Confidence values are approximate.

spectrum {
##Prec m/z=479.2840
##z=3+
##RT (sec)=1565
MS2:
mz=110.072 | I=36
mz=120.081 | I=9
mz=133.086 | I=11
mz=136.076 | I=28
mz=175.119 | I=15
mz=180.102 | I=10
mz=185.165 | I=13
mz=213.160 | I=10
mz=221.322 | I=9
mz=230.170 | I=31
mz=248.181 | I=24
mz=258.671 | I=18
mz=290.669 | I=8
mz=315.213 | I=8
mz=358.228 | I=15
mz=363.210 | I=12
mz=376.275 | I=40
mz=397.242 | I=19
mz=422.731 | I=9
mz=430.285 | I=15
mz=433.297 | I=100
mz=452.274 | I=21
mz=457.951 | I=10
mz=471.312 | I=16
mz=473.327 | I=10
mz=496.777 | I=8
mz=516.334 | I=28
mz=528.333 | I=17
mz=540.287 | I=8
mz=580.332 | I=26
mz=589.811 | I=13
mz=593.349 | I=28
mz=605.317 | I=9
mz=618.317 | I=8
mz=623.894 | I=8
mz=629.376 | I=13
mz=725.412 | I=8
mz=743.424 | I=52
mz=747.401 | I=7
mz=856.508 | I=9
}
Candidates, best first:
1) (+229.16)-QLGTNLM(+15.99)GK(+229.16), 99%
PTMs: a TMT 6/10/11-plex tag on the N-terminus, oxidation on M7 and a TMT 6/10/11-plex tag on K9
Formula: C56[13C]8H112N14[15N]2O18S
Precursor error: +2.2 ppm
Share of listed intensity explained: 53%
Cleavages seen: 8 of 8
Measured neutral mass: 1434.830 Da
Residues the ladder does not order: none
Assignments: 433.297 = y2, 743.424 = b5, 376.275 = y1, 230.170 = cleaved tag, 516.334 = y3-64, 580.332 = y3, 258.671 = y3-64^2, 528.333 = b3, 471.312 = b2, 358.228 = b1, 629.376 = b4, 457.951 = p-64^3, 856.508 = b6, 290.669 = y3^2, 725.412 = b5-18

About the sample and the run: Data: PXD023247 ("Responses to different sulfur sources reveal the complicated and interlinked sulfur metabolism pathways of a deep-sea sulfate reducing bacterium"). Origin (species): Oceanidesulfovibrio marinus. The protein sample was treated with trypsin for digestion. How were the spectra acquired? On Q Exactive Plus, using HCD.